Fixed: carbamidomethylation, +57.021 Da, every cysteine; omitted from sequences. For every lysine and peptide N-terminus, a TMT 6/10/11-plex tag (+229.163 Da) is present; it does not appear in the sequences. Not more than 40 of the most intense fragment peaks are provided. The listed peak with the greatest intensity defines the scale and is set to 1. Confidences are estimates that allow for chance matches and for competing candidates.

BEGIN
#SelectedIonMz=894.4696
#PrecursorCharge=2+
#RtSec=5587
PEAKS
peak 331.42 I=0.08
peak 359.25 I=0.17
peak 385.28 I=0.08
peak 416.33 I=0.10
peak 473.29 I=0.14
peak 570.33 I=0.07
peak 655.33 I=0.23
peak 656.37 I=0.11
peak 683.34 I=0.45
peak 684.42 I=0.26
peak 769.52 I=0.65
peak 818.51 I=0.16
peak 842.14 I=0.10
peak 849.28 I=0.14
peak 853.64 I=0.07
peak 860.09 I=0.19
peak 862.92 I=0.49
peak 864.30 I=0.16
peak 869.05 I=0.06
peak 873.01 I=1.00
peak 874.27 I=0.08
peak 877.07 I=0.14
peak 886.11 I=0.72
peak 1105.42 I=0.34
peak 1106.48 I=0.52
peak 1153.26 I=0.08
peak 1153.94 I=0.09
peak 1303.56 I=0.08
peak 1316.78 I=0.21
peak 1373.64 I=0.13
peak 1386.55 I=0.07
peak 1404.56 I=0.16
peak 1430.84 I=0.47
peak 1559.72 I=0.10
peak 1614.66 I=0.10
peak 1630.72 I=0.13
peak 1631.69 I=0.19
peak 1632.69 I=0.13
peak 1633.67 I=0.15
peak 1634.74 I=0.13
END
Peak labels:
- 385.28: y3
- 1105.42: y9
- 359.25: b1
- 416.33: b2
- 473.29: b3
- 683.34: b5
- 1386.55: b11-NH3
- 331.42: a1
- 655.33: a5
- 684.42: b5 isotope
Peptide call: EGGPLPNCFTTPLR
Certainty: high, 90%
Modified residues: only the fixed ones | Elemental formula: C76[13C]4H127N20[15N]O23S | Calculated monoisotopic mass: 1786.9239 Da | Backbone bonds with an ion: 5 of 13 | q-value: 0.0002 | From protein: A-kinase anchor protein 10, mitochondrial (Akap10, O88845) | Protein's organism: Mus musculus | Measured neutral mass: 1786.925 Da | Stretches of unproven order: P4-L5, P6-T11, P12-R14

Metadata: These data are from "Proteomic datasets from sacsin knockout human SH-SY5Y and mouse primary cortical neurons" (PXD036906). Sample organism: Mus musculus. Cleaved with trypsin. The technique used to fragment the peptides was CID. Fragment m/z values are accurate only to about 0.5.